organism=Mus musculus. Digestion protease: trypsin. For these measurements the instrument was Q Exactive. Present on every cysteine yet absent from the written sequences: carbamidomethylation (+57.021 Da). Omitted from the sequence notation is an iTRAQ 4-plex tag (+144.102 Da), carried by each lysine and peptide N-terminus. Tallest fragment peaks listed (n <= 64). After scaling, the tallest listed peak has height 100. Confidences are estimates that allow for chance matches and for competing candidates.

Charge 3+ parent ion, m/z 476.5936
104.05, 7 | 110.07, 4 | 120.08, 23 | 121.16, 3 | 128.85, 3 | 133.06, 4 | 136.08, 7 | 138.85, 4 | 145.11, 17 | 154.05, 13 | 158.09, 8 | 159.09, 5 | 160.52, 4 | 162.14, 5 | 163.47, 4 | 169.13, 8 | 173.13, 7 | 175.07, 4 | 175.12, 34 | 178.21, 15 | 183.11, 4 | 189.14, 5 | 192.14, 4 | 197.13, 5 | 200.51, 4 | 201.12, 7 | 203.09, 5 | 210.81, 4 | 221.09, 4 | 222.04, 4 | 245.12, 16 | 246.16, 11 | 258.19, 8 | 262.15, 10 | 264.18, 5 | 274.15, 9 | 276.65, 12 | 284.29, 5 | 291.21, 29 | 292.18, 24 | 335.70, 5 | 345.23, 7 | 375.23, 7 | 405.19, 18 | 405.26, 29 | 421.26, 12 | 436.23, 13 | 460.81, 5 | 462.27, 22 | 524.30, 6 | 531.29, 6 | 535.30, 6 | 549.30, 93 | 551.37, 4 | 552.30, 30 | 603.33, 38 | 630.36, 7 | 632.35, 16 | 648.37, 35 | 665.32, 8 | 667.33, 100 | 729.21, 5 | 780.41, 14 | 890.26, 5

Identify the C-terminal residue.
Arginine, i.e. R.

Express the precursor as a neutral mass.
The expression (m/z − 1.00728) × 3 evaluates to 1426.759 Da.

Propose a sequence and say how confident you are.
FIM[Oxidation]DLVSSLSR
Chance of being right: 99%
Other possibilities: n/a

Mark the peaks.
mz,ion
104.05,Imm-M
120.08,Imm-F
145.11,tag ion
158.09,y1-NH3
173.13,internal-SL-CO
175.07,internal-SS
175.12,y1
183.11,internal-SL-H2O
201.12,internal-SL
245.12,y2-NH3
262.15,y2
264.18,a1
292.18,b1
375.23,y3
405.26,b2
462.27,y4
524.30,a3
531.29,y5-H2O
549.30,y5
552.30,b3
603.33,b4-CH4SO
630.36,y6-H2O
648.37,y6
667.33,b4
780.41,b5

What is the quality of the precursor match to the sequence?
The theoretical m/z is 476.5943, which gives an error of -1.5 ppm.

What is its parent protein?
Neprilysin (Mme, Q61391), residues 375 to 385.

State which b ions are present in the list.
b1, b2, b3, b4 and b5.

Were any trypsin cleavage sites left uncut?
None present.